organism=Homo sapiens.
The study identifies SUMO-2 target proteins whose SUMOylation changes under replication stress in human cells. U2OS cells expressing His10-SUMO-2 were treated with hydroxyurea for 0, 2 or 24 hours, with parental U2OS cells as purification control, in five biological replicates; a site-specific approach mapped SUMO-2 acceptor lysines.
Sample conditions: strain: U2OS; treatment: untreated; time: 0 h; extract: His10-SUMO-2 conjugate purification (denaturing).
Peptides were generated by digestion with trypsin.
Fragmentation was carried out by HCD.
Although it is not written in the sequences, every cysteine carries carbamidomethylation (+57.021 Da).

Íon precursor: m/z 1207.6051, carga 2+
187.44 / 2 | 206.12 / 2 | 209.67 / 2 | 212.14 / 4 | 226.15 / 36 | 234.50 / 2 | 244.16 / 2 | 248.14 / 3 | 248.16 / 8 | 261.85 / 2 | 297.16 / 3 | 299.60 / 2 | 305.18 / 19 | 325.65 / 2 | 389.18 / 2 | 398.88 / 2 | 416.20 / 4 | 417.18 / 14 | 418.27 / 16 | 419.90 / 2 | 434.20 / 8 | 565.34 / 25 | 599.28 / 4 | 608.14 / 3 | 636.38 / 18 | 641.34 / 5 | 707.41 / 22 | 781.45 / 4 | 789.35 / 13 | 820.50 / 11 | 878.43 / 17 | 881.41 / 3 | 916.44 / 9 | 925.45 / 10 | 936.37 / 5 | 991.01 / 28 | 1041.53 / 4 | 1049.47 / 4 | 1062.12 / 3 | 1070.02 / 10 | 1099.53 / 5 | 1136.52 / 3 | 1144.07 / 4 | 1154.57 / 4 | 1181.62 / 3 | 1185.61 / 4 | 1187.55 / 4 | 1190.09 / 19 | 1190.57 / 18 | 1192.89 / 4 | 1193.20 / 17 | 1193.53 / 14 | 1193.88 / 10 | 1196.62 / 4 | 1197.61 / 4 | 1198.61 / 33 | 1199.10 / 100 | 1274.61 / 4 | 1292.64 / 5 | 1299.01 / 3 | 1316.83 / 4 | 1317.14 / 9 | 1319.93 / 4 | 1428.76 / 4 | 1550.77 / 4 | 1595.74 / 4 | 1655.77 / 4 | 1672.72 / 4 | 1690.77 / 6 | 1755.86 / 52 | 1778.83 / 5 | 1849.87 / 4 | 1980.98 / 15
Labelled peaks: 1199.10 [precursor-NH3 2+] | 1755.86 [y(15)] | 226.15 [int. PK] | 1198.61 [precursor-H2O 2+] | 991.01 [y(17) 2+] | 565.34 [y(5)] | 707.41 [y(7)] | 305.18 [y(3)] | 636.38 [y(6)] | 878.43 [y(15) 2+] | 418.27 [y(4)] | 1980.98 [y(17)] | 417.18 [b(4)-NH3] | 789.35 [b(13)-NH3 2+] | 820.50 [y(8)] | 1070.02 [y(19) 2+] | 925.45 [b(16) 2+] | 916.44 [b(8)] | 434.20 [b(4)] | 248.16 [y(2)] | 1690.77 [b(14)-NH3] | 1778.83 [b(15)] | 641.34 [b(6)-H2O] | 1849.87 [b(16)] | 416.20 [b(4)-H2O] | 1041.53 [y(18) 2+] | 881.41 [b(15)-NH3 2+] | 248.14 [a(2)]
Rank 1: QFGTPKPCQYCNIIAAFIGTK (confident, 99%)
Molecular formula: C109H168N28O30S2
Calculated mass: 2413.1923 Da
Cleavages seen: 12 of 20
Source protein: Protein FAM76B (FAM76B, Q5HYJ3)
Residues: 66-86
Species: Homo sapiens
Observed mass: 2413.196 Da